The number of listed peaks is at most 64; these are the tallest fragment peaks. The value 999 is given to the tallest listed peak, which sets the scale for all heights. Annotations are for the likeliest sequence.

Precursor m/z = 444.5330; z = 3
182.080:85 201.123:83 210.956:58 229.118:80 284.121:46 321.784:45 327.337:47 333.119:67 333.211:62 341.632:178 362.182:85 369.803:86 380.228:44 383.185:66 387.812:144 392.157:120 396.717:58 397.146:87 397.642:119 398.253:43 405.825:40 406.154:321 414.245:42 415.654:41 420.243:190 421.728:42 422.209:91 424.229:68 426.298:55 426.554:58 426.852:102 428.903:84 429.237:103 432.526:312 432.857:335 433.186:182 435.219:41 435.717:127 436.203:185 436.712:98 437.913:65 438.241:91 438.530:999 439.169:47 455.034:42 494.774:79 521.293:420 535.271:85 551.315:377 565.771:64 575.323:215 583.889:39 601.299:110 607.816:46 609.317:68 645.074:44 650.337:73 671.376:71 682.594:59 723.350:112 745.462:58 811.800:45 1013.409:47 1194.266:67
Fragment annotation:
mz,ion
333.211,y3 +SVK
420.243,y4 +S
521.293,y5 +T
650.337,y6 +E
383.185,y7^2 +D
439.169,b3 +WHD
284.121,b4^2 +Q
341.632,b5^2 +D
406.154,b6^2 +E
333.119,b5-NH3^2
397.146,b6-H2O^2
397.642,b6-NH3^2
438.530,precursor-H2O^3
Candidates, best first:
- WHDQDETSSVK 99%
Formula: C56H82N16O22
Monoisotopic mass: 1330.5790 Da
Precursor mass error: -1.3 ppm
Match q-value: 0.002
Taxon: Homo sapiens
Observed mass: 1330.577 Da

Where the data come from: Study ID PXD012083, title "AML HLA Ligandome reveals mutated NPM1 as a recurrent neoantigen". The sample originates from Homo sapiens. Conditions of this sample: material: peripheral blood mononuclear cells; clinical group: acute myeloid leukemia; extract: HLA-bound peptides (immunoprecipitation). Data were acquired on peptides that had not been treated with a protease. For these spectra the fragmentation method was CID.